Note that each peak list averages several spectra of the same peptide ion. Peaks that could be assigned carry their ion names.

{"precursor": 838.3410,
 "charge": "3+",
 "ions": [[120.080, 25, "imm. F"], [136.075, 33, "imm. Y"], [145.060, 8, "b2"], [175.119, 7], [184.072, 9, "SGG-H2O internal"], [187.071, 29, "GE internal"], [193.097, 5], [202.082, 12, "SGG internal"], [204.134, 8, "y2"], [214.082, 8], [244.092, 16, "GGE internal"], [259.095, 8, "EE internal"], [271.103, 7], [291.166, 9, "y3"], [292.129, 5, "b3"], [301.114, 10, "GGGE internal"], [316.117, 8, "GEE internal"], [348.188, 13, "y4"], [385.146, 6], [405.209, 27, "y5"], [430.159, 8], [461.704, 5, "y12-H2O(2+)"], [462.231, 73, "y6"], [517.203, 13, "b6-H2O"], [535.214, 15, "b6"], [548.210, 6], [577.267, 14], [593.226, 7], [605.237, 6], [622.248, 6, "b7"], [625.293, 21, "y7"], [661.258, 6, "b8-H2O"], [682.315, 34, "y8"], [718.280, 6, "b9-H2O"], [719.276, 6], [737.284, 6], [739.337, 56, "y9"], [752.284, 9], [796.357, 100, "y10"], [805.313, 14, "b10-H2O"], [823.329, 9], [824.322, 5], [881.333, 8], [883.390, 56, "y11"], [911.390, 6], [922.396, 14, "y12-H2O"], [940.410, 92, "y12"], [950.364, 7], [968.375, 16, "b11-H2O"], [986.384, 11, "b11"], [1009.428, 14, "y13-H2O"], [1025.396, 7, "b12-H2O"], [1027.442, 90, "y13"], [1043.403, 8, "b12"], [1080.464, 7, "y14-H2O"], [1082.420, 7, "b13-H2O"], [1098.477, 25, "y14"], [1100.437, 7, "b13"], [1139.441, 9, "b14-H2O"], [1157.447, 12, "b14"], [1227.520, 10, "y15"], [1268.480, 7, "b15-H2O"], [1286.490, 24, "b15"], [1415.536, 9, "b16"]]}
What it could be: {"SGFGGESGGSYGGGEEASGSGGGYGGGSGK": "99%"}
Modified residues: none
Chemical formula: C101H145N31O45
Cleavages seen: 22 of 29
Organism: Homo sapiens

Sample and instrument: Organism(s): Homo sapiens. Note that fragmentation was by HCD.